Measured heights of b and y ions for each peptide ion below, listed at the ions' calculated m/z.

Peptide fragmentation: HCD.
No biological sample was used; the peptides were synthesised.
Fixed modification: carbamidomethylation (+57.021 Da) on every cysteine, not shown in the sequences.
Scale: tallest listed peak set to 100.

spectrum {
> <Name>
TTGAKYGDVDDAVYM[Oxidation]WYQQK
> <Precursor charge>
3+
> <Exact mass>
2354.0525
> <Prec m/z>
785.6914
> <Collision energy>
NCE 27
# Peak m/z, Relative intensity, Ion
1293.5957, 31, b13
1232.5769, 5, y9
1194.5273, 51, b12
1161.5398, 21, y8
1123.4902, 21, b11
1104.9807, 5, b19^2
1076.9858, 7, y18^2
1062.4713, 100, y7
1008.4633, 10, b10
899.4080, 48, y6
893.4363, 15, b9
802.3509, 5, b15^2
794.3679, 16, b8
752.3726, 71, y5
679.3409, 3, b7
647.3015, 10, b13^2
622.3195, 5, b6
597.7673, 45, b12^2
581.2735, 9, y8^2
566.2933, 40, y4
562.2487, 70, b11^2
531.7393, 47, y7^2
504.7353, 8, b10^2
459.2562, 4, b5
450.2076, 10, y6^2
403.2299, 27, y3
331.1612, 8, b4
275.1714, 19, y2
203.1026, 28, b2
147.1128, 18, y1
}

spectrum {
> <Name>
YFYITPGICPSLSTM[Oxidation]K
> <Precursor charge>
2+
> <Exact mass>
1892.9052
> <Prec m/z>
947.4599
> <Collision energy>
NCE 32
# Peak m/z, Relative intensity, Ion
1583.7808, 5, y14
1420.7174, 5, y13
1307.6334, 24, y12
1206.5857, 74, y11
1109.5330, 13, y10
939.4274, 14, y8
779.3968, 31, y7
688.3341, 5, b5
654.3203, 7, y12^2
603.7965, 11, y11^2
482.2279, 9, y4
474.2024, 51, b3
311.1390, 100, b2
147.1128, 6, y1
}

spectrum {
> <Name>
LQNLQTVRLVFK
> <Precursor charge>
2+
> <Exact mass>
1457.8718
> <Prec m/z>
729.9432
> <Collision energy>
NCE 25
# Peak m/z, Relative intensity, Ion
1312.7736, 29, b11
1217.7365, 58, y10
1165.7052, 95, b10
1103.6935, 22, y9
1066.6367, 16, b9
990.6095, 51, y8
953.5527, 11, b8
862.5509, 39, y7
761.5032, 14, y6
698.3832, 6, b6
673.4012, 33, y11^2
662.4348, 23, y5
656.8904, 8, b11^2
609.3719, 48, y10^2
597.3355, 9, b5
583.3562, 58, b10^2
533.8220, 43, b9^2
506.3337, 11, y4
477.2800, 24, b8^2
469.2769, 17, b4
393.2496, 13, y3
356.1928, 47, b3
294.1812, 100, y2
242.1499, 71, b2
147.1128, 37, y1
}

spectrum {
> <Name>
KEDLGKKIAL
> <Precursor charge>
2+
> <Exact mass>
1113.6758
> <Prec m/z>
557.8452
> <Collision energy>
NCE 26
# Peak m/z, Relative intensity, Ion
986.5881, 22, y9
912.5513, 26, b8
857.5455, 33, y8
742.5186, 19, y7
671.3723, 20, b6
629.4344, 12, y6
493.7977, 17, y9^2
492.2979, 100, b9^2
456.7793, 46, b8^2
373.1718, 17, b3
203.1390, 24, y2
132.1019, 30, y1
}

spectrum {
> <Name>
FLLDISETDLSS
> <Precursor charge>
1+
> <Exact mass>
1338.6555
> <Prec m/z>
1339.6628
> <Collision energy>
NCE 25
# Peak m/z, Relative intensity, Ion
1234.6201, 30, b11
1147.5881, 53, b10
1079.5103, 4, y10
1034.5040, 100, b9
966.4262, 3, y9
919.4771, 25, b8
851.3993, 6, y8
818.4294, 23, b7
738.3152, 14, y7
689.3868, 16, b6
651.2832, 5, y6
602.3548, 32, b5
522.2406, 3, y5
489.2708, 37, b4
374.2438, 4, b3
261.1598, 7, b2
}

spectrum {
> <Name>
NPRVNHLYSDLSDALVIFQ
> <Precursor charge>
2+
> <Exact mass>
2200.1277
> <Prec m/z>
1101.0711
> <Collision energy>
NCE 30
# Peak m/z, Relative intensity, Ion
1907.9974, 1, b17
1794.9133, 2, b16
1695.8448, 1, b15
1582.7609, 1, b14
1511.7238, 3, b13
1396.6968, 1, b12
1309.6648, 1, b11
1196.5807, 4, b10
1081.5537, 1, b9
1028.0365, 2, b18^2
995.5233, 3, y17^2
994.5217, 6, b8
954.5023, 8, b17^2
897.9603, 38, b16^2
848.4261, 62, b15^2
831.4584, 9, b7
791.8840, 100, b14^2
756.3655, 38, b13^2
718.3743, 5, b6
698.8521, 5, b12^2
655.3360, 7, b11^2
598.7940, 10, b10^2
581.3154, 3, b5
541.2805, 1, b9^2
506.2973, 2, y4
467.2725, 2, b4
407.2289, 4, y3
368.2041, 1, b3
294.1448, 23, y2
147.0764, 13, y1
}

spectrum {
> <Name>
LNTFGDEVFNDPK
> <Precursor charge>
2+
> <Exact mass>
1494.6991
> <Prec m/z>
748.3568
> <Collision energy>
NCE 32
# Peak m/z, Relative intensity, Ion
1382.6223, 5, y12
1268.5793, 25, y11
1167.5317, 35, y10
1020.4633, 83, y9
963.4418, 16, y8
848.4149, 21, y7
719.3723, 19, y6
620.3038, 37, y5
584.2695, 4, y10^2
533.2719, 3, b5
473.2354, 21, y4
359.1925, 17, y3
329.1819, 36, b3
244.1656, 100, y2
228.1343, 72, b2
147.1128, 17, y1
}

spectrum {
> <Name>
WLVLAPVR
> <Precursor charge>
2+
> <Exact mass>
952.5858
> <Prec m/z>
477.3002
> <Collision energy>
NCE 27
# Peak m/z, Relative intensity, Ion
767.5138, 20, y7
654.4297, 100, y6
583.3602, 1, b5
555.3613, 56, y5
512.3231, 1, b4
442.2773, 22, y4
399.2391, 10, b3
384.2605, 1, y7^2
371.2401, 9, y3
327.7185, 1, y6^2
300.1707, 45, b2
278.1843, 1, y5^2
175.1190, 2, y1
}

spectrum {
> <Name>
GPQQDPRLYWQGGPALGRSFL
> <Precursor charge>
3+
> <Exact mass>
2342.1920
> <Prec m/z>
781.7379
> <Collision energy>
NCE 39
# Peak m/z, Relative intensity, Ion
1288.6797, 11, y12
1102.6003, 17, y11
1055.5269, 6, b9
974.5418, 63, y10
917.5203, 20, y9
909.4941, 100, y16^2
860.4988, 31, y8
763.4461, 25, y7
692.4090, 24, y6
579.3250, 36, y5
526.2256, 6, b5
430.7531, 6, y8^2
283.1401, 28, b3
279.1703, 5, y2
155.0815, 52, b2
132.1019, 23, y1
}

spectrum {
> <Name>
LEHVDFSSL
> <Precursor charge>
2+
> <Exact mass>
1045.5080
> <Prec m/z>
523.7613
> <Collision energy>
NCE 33
# Peak m/z, Relative intensity, Ion
933.4312, 1, y8
915.4207, 5, b8
828.3887, 12, b7
804.3887, 1, y7
741.3566, 31, b6
594.2882, 52, b5
568.2613, 8, y5
479.2613, 32, b4
467.2193, 2, y8^2
458.2140, 1, b8^2
414.6980, 1, b7^2
380.1928, 84, b3
371.1819, 1, b6^2
306.1660, 3, y3
297.6477, 4, b5^2
243.1339, 5, b2
240.1343, 1, b4^2
219.1339, 88, y2
132.1019, 100, y1
110.0706, 27, imm H
}

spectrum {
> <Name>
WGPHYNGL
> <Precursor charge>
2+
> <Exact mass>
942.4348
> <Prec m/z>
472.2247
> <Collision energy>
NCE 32
# Peak m/z, Relative intensity, Ion
812.3475, 47, b7
757.3628, 57, y7
755.3260, 10, b6
700.3413, 28, y6
641.2831, 37, b5
603.2885, 32, y5
478.2197, 18, b4
466.2296, 9, y4
406.6774, 14, b7^2
244.1080, 26, b2
189.1234, 73, y2
132.1019, 100, y1
}

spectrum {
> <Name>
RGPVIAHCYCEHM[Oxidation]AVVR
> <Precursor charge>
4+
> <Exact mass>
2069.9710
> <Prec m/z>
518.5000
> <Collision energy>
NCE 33
# Peak m/z, Relative intensity, Ion
739.3103, 23, y11^2
728.3872, 14, y6
672.3028, 41, b11^2
670.7808, 45, y10^2
607.7815, 14, b10^2
594.3722, 100, b6
591.3283, 20, y5
590.7655, 23, y9^2
566.9148, 11, b14^3
523.3351, 57, b5
516.8883, 13, y12^3
509.2339, 25, y8^2
494.2239, 56, b12^3
493.2093, 30, y11^3
446.2345, 25, b8^2
444.2929, 61, y4
410.2510, 64, b4
373.2558, 15, y3
366.2192, 22, b7^2
364.6972, 13, y6^2
274.1874, 13, y2
214.1299, 10, b2
175.1190, 31, y1
}

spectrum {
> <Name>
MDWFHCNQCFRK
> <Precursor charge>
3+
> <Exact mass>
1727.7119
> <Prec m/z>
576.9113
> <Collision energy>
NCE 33
# Peak m/z, Relative intensity, Ion
1149.5040, 14, y8
1012.4451, 45, y7
852.4145, 20, y6
799.3430, 82, y11^2
741.8295, 55, y10^2
738.3716, 14, y5
648.7899, 73, y9^2
610.3130, 24, y4
575.2557, 100, y8^2
506.7262, 14, y7^2
450.2823, 12, y3
433.1540, 6, b3
303.2139, 7, y2
247.0747, 19, b2
147.1128, 28, y1
}

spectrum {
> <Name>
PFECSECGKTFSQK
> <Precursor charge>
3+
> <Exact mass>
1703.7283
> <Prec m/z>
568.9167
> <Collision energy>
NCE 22
# Peak m/z, Relative intensity, Ion
955.4666, 2, y8
804.3451, 56, y13^2
795.4359, 2, y7
779.8187, 4, b13^2
750.2763, 5, b6
730.8109, 100, y12^2
715.7894, 3, b12^2
672.2734, 2, b11^2
666.2896, 24, y11^2
610.3195, 7, y5
598.7392, 1, b10^2
586.2742, 7, y10^2
542.7582, 2, y9^2
534.2017, 3, b4
509.2718, 3, y4
478.2369, 10, y8^2
398.2216, 2, y7^2
374.1711, 10, b3
369.7109, 2, y6^2
362.2034, 2, y3
305.6634, 1, y5^2
245.1284, 25, b2
147.1128, 7, y1
}